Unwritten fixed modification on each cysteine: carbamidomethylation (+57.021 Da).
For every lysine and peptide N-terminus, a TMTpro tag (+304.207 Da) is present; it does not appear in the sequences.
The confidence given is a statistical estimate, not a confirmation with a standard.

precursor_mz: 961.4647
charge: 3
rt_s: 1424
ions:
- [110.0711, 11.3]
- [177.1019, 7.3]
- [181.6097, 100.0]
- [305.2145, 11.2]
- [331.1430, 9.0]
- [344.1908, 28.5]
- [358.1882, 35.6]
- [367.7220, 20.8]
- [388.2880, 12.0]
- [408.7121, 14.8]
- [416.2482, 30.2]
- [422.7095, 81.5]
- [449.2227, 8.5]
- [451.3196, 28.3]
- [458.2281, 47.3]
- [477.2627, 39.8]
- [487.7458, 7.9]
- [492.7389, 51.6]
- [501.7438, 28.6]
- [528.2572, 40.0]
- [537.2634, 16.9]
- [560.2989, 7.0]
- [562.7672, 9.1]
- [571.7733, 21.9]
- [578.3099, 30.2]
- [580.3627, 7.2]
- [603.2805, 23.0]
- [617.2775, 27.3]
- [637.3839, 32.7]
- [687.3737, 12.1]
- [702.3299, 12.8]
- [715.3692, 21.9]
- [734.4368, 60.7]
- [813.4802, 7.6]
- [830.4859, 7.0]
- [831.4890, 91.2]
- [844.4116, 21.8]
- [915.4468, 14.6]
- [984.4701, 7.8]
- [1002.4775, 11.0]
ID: GDTHEASACLGFQEEDPPGEK, confident, 99%
Mods: only the fixed ones | Calculated mass: 2881.3685 Da | Intensity explained: 78% | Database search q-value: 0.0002 | From protein: Retinoic acid-induced protein 1 (RAI1, Q7Z5J4) | Taxon: Homo sapiens | Order not shown by the fragments: G1-D2, L10-G11, F12-D16
Annotated peaks:
110.0711	imm(H)
305.2145	intact tag
331.1430	internal CLG
358.1882	b4++
367.7220	y4++
416.2482	y5++
422.7095	b5++
449.2227	b6-H2O++
451.3196	y1
458.2281	b6++
477.2627	b2
492.7389	b7-H2O++
501.7438	b7++
528.2572	b8-H2O++
537.2634	b8++
560.2989	b3-H2O
578.3099	b3
580.3627	y2
617.2775	b9++
637.3839	y3
687.3737	a4
702.3299	b11++
715.3692	b4
734.4368	y4
813.4802	y5-H2O
831.4890	y5
844.4116	b5
915.4468	b6
984.4701	y15++
1002.4775	b7

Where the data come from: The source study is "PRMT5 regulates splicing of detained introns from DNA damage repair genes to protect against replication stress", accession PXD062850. The sample derives from Homo sapiens. Experimental condition: material: Merkel cell carcinoma cells. The protease here was trypsin. MS2 spectra: HCD, acquired on Orbitrap Eclipse.